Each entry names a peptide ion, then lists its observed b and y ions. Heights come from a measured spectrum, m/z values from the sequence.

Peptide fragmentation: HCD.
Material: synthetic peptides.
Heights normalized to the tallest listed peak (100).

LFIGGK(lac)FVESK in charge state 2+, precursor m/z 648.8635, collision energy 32
147.113	45	y1
234.145	40	y2
261.160	100	b2
363.187	14	y3
374.244	2	b3
405.224	7	y6++
431.265	1	b4
433.735	1	y7++
462.245	26	y8++
462.256	26	y4
518.787	12	y9++
592.322	2	y10++
609.324	16	y5
809.440	3	y6
835.471	3	b7
866.462	14	y7
923.483	88	y8
1036.567	57	y9
1063.582	1	b9
1183.636	9	y10

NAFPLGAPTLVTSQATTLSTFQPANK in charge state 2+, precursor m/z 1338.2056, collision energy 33
186.087	18	b2
333.156	51	b3
429.246	100	y4
704.373	15	y6
805.420	20	y7
892.452	41	y8
1278.669	14	y12
1594.807	28	y15

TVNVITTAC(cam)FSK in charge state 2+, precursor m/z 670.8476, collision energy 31
147.113	64	y1
201.123	100	b2
234.145	24	y2
315.166	90	b3
357.168	3	y6++
381.213	10	y3
414.235	28	b4
527.319	4	b5
541.244	17	y4
612.281	36	y5
713.329	23	y6
814.376	79	y7
927.460	89	y8
1026.529	9	y9
1140.572	30	y10
1239.640	2	y11

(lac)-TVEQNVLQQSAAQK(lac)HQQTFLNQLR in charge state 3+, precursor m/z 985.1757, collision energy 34
174.076	9	b1
175.119	100	y1
273.145	19	b2
288.203	24	y2
402.187	38	b3
416.262	19	y3
530.246	16	b4
530.305	24	y4
643.389	14	y5
644.289	37	b5
742.902	13	y11++
743.357	27	b6
891.505	12	y7
921.484	27	y15++
1019.563	31	y8
1049.543	14	y17++
1106.085	40	y18++
1147.622	58	y9
1284.681	38	y10
1484.797	14	y11
1612.855	13	y12
1683.893	13	y13

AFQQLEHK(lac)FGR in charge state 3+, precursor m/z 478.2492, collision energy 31
175.119	83	y1
219.113	77	b2
232.140	59	y2
290.166	2	y4++
347.171	24	b3
358.696	65	y5++
379.209	81	y3
423.217	26	y6++
475.230	5	b4
479.759	75	y7++
543.788	51	y8++
579.325	100	y4
607.817	53	y9++
681.352	43	y10++
716.384	92	y5
845.426	49	y6
958.510	70	y7
1086.569	7	y8

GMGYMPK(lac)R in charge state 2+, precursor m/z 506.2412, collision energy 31
175.119	35	y1
189.069	31	b2
246.091	26	b3
302.168	8	y4++
375.235	13	y2
383.699	1	y5++
409.154	4	b4
412.210	5	y6++
472.288	100	y3
540.195	1	b5
603.328	56	y4
637.247	1	b6
766.392	10	y5
823.413	85	y6
837.363	1	b7